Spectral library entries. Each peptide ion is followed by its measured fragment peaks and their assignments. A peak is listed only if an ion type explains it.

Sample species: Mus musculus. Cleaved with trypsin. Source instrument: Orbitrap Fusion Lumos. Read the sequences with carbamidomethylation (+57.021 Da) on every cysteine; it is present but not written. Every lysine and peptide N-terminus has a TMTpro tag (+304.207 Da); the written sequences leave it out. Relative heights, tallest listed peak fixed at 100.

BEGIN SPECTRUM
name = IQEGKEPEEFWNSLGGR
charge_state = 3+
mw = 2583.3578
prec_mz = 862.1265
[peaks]
120.08, 9 immonium F / 158.09, 7 y1-NH3 / 159.09, 9 immonium W / 175.12, 14 y1 / 227.10, 6 internal EP / 272.14, 6 y3-NH3
289.16, 10 y3 / 305.21, 33 whole tag / 356.14, 11 internal EPE / 390.30, 20 a1 / 402.25, 6 y4 / 418.30, 33 b1
489.28, 8 y5 / 546.36, 17 b2 / 603.32, 17 y6 / 619.37, 6 internal EGK / 675.40, 9 b3 / 789.40, 15 y7
898.49, 6 b10++ / 936.47, 34 y8 / 1065.51, 23 y9 / 1291.60, 100 y11 / 1293.77, 17 b6 / 1420.65, 14 y12
1648.90, 9 b9 / 2167.07, 8 y16 / 2584.37, 17 parent
END SPECTRUM
Confidence: near certain

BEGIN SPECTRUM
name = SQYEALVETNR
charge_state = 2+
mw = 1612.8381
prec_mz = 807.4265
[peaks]
136.08, 40 immonium Y / 158.09, 28 y1-NH3 / 175.12, 100 y1 / 216.10, 21 internal TN / 272.13, 34 y2-NH3 / 293.11, 23 internal YE
305.21, 44 whole tag / 364.15, 25 internal YEA / 373.18, 24 y3-NH3 / 390.21, 81 y3 / 392.25, 33 b1 / 492.21, 19 internal QYEA
519.25, 23 y4 / 520.30, 42 b2 / 618.32, 24 y5 / 683.37, 37 b3 / 731.40, 23 y6 / 784.42, 27 a4
802.44, 93 y7 / 812.41, 74 b4 / 883.45, 87 b5 / 931.48, 21 y8 / 996.53, 56 b6 / 1094.55, 34 y9
END SPECTRUM
Confidence: near certain